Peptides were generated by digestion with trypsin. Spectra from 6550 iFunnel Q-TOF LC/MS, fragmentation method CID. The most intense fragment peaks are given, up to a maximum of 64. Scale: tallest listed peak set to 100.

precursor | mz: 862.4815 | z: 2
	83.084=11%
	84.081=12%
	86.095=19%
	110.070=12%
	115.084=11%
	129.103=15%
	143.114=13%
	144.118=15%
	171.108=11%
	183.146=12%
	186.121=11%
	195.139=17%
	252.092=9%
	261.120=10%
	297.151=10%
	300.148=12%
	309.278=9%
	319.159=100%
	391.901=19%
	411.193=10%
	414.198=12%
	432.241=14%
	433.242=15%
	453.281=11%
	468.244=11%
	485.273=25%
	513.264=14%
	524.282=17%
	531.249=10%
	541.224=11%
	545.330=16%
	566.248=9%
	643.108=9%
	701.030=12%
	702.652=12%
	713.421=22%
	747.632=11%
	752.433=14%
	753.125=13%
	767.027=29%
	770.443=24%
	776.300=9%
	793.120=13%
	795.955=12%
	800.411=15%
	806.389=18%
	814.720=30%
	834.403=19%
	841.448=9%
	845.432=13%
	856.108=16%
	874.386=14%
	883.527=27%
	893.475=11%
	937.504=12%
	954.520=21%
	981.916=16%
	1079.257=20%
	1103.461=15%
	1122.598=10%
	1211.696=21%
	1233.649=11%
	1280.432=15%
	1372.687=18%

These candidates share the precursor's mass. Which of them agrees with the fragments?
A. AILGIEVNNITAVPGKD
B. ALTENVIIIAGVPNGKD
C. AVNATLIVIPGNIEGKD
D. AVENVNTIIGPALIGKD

Final answer: D, AVENVNTIIGPALIGKD.

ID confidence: very high, 99%
Fragment matches: 319.159 = y3; 883.527 = y9; 485.273 = a5; 770.443 = y8; 713.421 = y7; 1211.696 = y12; 954.520 = b9; 86.095 = immonium L/I; 545.330 = y5; 432.241 = y4; 513.264 = b5; 752.433 = y8-H2O; 414.198 = b4; 84.081 = immonium K-NH3; 795.955 = b16^2; 937.504 = b9-NH3; 841.448 = b8